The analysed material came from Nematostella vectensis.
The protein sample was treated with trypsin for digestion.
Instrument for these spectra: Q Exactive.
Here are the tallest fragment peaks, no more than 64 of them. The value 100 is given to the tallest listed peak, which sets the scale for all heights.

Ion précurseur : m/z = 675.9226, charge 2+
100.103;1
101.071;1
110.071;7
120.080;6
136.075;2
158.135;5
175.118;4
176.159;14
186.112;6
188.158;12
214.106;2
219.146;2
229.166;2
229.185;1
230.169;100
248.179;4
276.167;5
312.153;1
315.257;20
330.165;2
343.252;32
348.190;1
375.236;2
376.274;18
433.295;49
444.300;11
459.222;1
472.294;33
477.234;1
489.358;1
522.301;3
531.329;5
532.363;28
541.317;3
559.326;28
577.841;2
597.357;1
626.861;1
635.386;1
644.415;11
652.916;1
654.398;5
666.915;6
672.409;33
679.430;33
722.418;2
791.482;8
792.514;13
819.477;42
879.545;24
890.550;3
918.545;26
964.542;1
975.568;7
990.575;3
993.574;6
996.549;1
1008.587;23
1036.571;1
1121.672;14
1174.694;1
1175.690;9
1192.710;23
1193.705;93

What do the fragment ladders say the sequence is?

Precursor m/z 675.9226 at 2+ works out to 1349.831 Da neutral mass.

y series (read from the C-terminus; start 19.018, water plus a proton):
y1 376.274: +357.256 = K(+229.16)
y2 433.295: +57.021 = G
y3 532.363: +99.068 = V
y4 679.430: +147.067 = F
y5 792.514: +113.084 = L/I
y6 879.545: +87.031 = S
y7 1008.587: +129.042 = E
Last y ion to MH+: 342.25 = L/I with the terminal +229.16

Starting from a proton (1.007), the b series reads from the N-terminus:
b1 343.252: +342.245 = L/I with the terminal +229.16
b2 472.294: +129.042 = E
b3 559.326: +87.032 = S
b4 672.409: +113.083 = L/I
b5 819.477: +147.068 = F
b6 918.545: +99.068 = V
b7 975.568: +57.023 = G
From the final b ion to the full peptide (MH+, water subtracted): 357.26 = K(+229.16)

Matched peptide: [TMT6plex]-LESLFVGK[TMT6plex]. Calculated mass: 1349.832 Da. The ladders do not distinguish L from I.

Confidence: 99%
Peaks accounted for: y(1) (376.27), y(2) (433.30), y(3) (532.36), y(4) (679.43), y(5) (792.51), y(6) (879.55), y(7) (1008.59), b(1) (343.25), b(2) (472.29), b(3) (559.33), b(4) (672.41), b(5) (819.48), b(6) (918.55), b(7) (975.57), y(7)-H2O (990.58), b(3)-H2O (541.32), b(4)-H2O (654.40), a(1) (315.26), a(2) (444.30), a(3) (531.33), a(4) (644.42), a(5) (791.48), a(6) (890.55), p-H2O 2+ (666.92), internal-ESL-H2O (312.15), internal-ESL (330.17), internal-SLF (348.19), internal-ESLF (477.23), imm F (120.08), intact tag (230.17)